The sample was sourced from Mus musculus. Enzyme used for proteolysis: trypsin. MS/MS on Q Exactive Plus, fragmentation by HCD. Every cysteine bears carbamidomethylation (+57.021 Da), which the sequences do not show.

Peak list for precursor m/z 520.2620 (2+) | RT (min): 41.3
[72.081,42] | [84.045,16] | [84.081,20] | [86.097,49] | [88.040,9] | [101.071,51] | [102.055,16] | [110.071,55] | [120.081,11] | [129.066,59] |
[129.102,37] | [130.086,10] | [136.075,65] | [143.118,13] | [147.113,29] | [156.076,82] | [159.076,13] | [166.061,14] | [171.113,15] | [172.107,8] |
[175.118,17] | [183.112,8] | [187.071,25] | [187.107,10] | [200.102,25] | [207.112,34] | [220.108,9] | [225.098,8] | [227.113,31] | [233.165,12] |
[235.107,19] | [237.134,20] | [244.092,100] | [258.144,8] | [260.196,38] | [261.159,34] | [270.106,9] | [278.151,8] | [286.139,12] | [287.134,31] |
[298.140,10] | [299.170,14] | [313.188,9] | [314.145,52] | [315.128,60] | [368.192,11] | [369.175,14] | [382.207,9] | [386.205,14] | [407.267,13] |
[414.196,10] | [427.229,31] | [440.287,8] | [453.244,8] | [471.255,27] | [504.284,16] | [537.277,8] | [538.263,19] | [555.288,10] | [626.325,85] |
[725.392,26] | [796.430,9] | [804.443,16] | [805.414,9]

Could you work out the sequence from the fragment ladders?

The precursor m/z of 520.2620 at charge 2+ translates to a neutral mass of 1038.509 Da.

We read the y series from the C-terminus, starting from water plus a proton (19.018):
y1 156.076: +137.058 = H
y2 227.113: +71.037 = A
y3 314.145: +87.032 = S
y4 427.229: +113.084 = L/I
y5 555.288: +128.059 = Q
y6 626.325: +71.037 = A
y7 725.392: +99.067 = V
y8 796.430: +71.038 = A
From the final y ion to the full peptide (MH+): 243.09 = possibly D + Q, or E + N, or G + W (order not shown)

The b ions, taken from the N-terminus, build up from a proton (1.007):
b(n) 129.066: +128.059 = possibly Q, or A + G (order not shown)
b(n) 244.092: +115.026 = D
b(n) 315.128: +71.036 = A
b(n) 414.196: +99.068 = V

What the steps support is <gap 128.059>DAVAQLSAH; they leave the rest open. Read L as L or I.

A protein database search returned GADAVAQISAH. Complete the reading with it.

128.059 Da is GA, whose residues add up to 128.059.
Calculated mass 1038.509 Da; observed 1038.509 Da.

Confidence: 99%
Peak annotations: b3 (244.092); y6 (626.325); y1 (156.076); b4 (315.128); b2 (129.066); imm H (110.071); y3 (314.145); a2 (101.071); imm L/I (86.097); imm V (72.081); a4 (287.134); y2 (227.113); y4 (427.229); y7 (725.392); AD internal (187.071); AQ internal (200.102); y5-NH3 (538.263); imm Q-NH3 (84.045); AV internal (171.113); VAQ internal (299.170); a5 (386.205); AV-CO internal (143.118); SA internal (159.076); DAV internal (286.139); b5 (414.196); y5 (555.288); imm D (88.040); AQI internal (313.188); y8 (796.430); AQ-CO internal (172.107); y5-H2O (537.277)